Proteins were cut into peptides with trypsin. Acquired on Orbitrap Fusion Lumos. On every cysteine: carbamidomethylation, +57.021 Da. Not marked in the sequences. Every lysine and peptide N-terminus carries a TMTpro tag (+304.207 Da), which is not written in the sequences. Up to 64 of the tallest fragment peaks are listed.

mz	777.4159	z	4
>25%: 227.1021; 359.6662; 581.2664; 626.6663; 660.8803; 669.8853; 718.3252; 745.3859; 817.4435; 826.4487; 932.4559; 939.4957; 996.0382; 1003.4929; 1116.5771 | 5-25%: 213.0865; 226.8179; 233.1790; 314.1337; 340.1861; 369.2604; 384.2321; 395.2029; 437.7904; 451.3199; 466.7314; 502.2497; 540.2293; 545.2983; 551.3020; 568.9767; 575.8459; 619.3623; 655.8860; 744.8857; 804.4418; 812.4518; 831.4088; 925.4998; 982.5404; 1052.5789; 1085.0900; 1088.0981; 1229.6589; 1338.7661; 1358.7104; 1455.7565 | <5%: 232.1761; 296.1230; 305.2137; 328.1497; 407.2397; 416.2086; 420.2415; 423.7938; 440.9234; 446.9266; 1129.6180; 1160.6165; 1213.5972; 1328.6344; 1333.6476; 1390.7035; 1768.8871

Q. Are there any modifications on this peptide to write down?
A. Nope.

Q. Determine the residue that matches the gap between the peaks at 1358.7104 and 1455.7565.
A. The gap comes to 97.0461. The residue that fits is proline (P), residue mass 97.0528.

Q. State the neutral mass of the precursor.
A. 3105.634 Da = 4 × (m/z − 1.00728).

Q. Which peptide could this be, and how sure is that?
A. KHFESTPDTPEIIATIHGEGYR - almost certain, 99%

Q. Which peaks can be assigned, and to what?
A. 213.0865 internal PD; 227.1021 internal PE; 296.1230 internal TPD-H2O; 305.2137 whole tag; 314.1337 internal TPD; 328.1497 internal TPE; 340.1861 internal PEI; 359.6662 y6 2+; 369.2604 b1 2+; 384.2321 b4 3+; 395.2029 y3; 416.2086 y7 2+; 437.7904 b2 2+; 446.9266 b6 3+; 466.7314 y8 2+; 502.2497 y9 2+; 540.2293 internal PDTPE; 551.3020 b9 3+; 575.8459 b4 2+; 581.2664 y5; 619.3623 b5 2+; 626.6663 b11 3+; 660.8803 b6-H2O 2+; 669.8853 b6 2+; 718.3252 y6; 817.4435 b9-H2O 2+; 826.4487 b9 2+; 831.4088 y7; 932.4559 y8; 939.4957 b11 2+; 996.0382 b12 2+; 1003.4929 y9; 1052.5789 b13 2+; 1088.0981 b14 2+; 1116.5771 y10; 1129.6180 b15-H2O 2+; 1229.6589 y11; 1338.7661 b6; 1358.7104 y12; 1455.7565 y13; 1768.8871 y16

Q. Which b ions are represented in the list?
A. b1, b2, b4, b5, b6, b9, b11, b12, b13 and b14.

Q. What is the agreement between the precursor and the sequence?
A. The calculated m/z comes out at 777.4168, for an error of -1.1 ppm.

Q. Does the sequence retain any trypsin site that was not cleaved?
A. Yes, 1: after K1.